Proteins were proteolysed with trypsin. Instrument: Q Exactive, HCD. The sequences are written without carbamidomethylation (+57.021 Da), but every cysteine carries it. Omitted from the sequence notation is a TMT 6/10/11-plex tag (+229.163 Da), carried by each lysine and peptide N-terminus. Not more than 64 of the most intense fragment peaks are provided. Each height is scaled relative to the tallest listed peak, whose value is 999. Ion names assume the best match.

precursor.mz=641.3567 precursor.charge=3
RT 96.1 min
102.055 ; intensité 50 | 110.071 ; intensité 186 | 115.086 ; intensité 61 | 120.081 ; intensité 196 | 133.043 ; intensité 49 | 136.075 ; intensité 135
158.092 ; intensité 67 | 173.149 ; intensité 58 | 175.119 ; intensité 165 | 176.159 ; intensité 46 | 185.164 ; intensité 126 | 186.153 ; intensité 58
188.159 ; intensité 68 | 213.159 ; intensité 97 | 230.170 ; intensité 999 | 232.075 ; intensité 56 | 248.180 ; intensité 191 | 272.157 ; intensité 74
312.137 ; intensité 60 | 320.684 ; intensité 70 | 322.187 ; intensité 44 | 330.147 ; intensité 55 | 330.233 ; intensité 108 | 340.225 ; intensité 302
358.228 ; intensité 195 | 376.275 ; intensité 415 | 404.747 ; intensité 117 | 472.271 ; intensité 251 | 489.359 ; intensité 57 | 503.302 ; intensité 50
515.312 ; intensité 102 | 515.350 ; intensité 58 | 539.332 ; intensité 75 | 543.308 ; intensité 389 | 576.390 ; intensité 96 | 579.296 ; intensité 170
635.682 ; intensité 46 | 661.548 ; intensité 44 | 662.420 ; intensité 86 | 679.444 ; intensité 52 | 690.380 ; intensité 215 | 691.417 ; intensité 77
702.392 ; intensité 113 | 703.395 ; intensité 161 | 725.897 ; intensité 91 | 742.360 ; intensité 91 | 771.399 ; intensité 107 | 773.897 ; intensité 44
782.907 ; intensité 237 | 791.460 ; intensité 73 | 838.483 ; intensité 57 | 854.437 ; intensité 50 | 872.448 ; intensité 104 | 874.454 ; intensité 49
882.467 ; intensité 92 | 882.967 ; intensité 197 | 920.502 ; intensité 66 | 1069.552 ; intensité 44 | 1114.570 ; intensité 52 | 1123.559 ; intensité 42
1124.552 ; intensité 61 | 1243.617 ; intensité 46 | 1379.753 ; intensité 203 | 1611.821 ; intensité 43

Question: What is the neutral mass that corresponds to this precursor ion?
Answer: The m/z less the proton mass (1.00728), all multiplied by 3, is 1921.048 Da.

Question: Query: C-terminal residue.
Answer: K (lysine).

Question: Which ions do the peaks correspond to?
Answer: y(1) +K at 376.275 | y(3) +FR at 679.444 | y(3)++ at 340.225 | y(4)++ +E at 404.747 | y(9) at 1379.753 | y(9)++ at 690.380 | y(10)++ +A at 725.897 | b(1) +Q at 358.228 | b(2) +N at 472.271 | b(3) +A at 543.308 | b(5) +PM at 771.399 | b(6) +T at 872.448 | b(8) +LE at 1114.570 | b(9) +E at 1243.617 | b(11)++ +FR at 773.897 | y(2)-NH3 at 515.350 | y(3)-NH3 at 662.420 | y(4)-NH3 at 791.460 | y(5)-NH3 at 920.502 | b(6)-H2O at 854.437 | a(1) at 330.233 | a(3) at 515.312 | precursor-NH3+++ at 635.682 | internal-PMT-H2O at 312.137 | internal-PMT at 330.147 | imm. E at 102.055 | imm. F at 120.081 | cleaved tag at 230.170

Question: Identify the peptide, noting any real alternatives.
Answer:
* QNAPMTLEEFRK (prob. 99%)

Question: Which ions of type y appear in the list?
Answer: y1, y3, y4, y9 and y10.